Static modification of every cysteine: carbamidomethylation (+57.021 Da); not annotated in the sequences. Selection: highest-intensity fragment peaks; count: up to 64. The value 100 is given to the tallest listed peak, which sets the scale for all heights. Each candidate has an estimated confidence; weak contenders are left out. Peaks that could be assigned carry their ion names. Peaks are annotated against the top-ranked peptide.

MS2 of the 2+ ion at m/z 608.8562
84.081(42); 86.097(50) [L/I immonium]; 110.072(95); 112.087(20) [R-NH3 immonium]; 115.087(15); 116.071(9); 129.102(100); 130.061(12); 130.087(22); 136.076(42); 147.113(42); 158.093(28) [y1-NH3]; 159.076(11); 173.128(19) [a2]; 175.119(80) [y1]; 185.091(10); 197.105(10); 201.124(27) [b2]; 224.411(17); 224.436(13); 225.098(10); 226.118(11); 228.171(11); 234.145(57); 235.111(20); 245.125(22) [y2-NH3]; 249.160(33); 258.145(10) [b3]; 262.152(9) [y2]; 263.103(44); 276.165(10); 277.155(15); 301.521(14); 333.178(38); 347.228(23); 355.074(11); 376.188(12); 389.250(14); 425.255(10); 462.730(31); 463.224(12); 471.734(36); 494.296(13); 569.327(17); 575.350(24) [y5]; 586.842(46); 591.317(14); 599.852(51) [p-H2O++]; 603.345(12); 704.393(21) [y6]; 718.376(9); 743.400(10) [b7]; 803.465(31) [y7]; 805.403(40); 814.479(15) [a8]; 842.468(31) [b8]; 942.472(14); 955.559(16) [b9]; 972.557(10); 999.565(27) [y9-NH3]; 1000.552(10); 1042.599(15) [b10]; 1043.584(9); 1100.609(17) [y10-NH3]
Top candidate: VTGRVETVLSR
Conf.: 99%
Chemical formula: C51H93N17O17 | Precursor error: +3.5 ppm | Matched intensity: 33% | Organism: Streptomyces peucetius | Precursor neutral mass: 1215.698 Da | Stretches of unproven order: V1-T2

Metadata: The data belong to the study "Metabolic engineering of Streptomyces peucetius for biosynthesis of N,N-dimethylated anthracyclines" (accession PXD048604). Species sampled: Streptomyces peucetius subsp. caesius. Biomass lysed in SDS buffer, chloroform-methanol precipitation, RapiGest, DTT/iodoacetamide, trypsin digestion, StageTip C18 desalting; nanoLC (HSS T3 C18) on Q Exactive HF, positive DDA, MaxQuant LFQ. Protein cleavage by trypsin. Mass spectrometer: Q Exactive HF. Fragmentation method: HCD.